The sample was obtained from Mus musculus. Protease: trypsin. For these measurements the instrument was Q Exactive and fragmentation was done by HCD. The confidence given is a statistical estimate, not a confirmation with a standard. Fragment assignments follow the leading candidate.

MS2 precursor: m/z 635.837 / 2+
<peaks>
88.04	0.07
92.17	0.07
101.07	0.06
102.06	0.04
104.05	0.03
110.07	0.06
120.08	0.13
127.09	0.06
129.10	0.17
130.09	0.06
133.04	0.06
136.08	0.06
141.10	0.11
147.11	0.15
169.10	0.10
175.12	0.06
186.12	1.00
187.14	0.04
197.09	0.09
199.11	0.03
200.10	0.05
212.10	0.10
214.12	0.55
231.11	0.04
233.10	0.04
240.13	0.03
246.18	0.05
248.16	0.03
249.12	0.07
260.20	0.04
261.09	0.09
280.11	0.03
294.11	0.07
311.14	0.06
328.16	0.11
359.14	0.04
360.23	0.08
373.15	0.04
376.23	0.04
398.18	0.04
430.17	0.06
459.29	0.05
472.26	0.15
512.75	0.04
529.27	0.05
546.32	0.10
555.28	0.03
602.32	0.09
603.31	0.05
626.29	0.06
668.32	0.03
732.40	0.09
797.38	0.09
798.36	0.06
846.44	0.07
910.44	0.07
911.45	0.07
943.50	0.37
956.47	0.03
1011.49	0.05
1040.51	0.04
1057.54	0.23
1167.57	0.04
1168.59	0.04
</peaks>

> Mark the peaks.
{"186.12": "a2", "214.12": "b2", "943.50": "y8", "1057.54": "y9", "129.10": "y1-H2O", "147.11": "y1", "472.26": "y8++", "328.16": "b3", "546.32": "y5", "212.10": "int NP", "732.40": "y6", "197.09": "b2-NH3", "360.23": "y3", "911.45": "b8", "846.44": "y7", "311.14": "b3-NH3", "130.09": "y1-NH3", "529.27": "y9++", "246.18": "y2", "459.29": "y4", "398.18": "int PNW", "1040.51": "y9-NH3"}

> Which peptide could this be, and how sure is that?
NVNPNWSVNVK
Certainty: very strong

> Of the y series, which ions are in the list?
y1, y2, y3, y4, y5, y6, y7, y8 and y9.

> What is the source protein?
Serine/threonine-protein kinase DCLK1 (Dclk1, Q9JLM8), residues 145 to 155 (not unique: other genes encoding it, 1).

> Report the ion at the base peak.
The signal at m/z 186.12 is annotated a2: the first 2 residues (NV), charge 1+, minus CO.

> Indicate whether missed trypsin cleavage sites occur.
It has none.